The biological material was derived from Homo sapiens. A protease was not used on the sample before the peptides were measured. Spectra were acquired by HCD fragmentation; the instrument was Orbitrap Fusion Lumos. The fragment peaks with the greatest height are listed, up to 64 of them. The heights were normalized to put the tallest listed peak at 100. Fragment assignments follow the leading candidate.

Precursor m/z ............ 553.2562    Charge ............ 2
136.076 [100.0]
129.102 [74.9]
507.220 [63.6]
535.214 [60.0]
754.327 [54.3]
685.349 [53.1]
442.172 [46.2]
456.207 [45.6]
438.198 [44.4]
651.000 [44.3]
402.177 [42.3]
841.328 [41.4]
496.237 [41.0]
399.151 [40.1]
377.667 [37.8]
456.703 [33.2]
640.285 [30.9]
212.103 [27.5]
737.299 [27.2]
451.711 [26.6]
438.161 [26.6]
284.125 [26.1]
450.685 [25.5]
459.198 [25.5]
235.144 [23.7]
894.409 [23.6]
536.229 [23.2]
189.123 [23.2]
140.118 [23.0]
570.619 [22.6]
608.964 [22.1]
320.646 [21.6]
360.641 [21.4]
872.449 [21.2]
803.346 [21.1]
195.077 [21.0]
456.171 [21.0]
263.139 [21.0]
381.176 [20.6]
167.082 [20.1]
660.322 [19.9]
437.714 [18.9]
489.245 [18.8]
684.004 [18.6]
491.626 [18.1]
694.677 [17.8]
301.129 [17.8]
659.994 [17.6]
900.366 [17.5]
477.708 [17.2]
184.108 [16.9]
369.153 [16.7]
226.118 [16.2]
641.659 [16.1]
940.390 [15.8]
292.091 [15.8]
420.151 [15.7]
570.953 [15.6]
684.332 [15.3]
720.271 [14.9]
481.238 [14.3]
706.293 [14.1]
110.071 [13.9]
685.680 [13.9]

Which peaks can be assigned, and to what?
m/z 189.123: y(2)+
m/z 489.245: y(4)+
m/z 894.409: y(7)+
m/z 496.237: y(8)++
m/z 212.103: b(2)+
m/z 754.327: b(6)+
m/z 377.667: b(6)++
m/z 459.198: b(7)++
m/z 195.077: b(2)-NH3+
m/z 737.299: b(6)-NH3+
m/z 369.153: b(6)-NH3++
m/z 900.366: b(7)-NH3+
m/z 450.685: b(7)-NH3++
m/z 184.108: a(2)+
m/z 640.285: int PNQYH
m/z 803.346: int PNQYHY
m/z 110.071: imm(H)
m/z 136.076: imm(Y)

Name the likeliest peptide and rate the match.
NPNQYHYVA (confidence 0.99)

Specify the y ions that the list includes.
y2, y4, y7 and y8.

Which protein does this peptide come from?
Cullin-4A (CUL4A, Q13619), residues 751 to 759.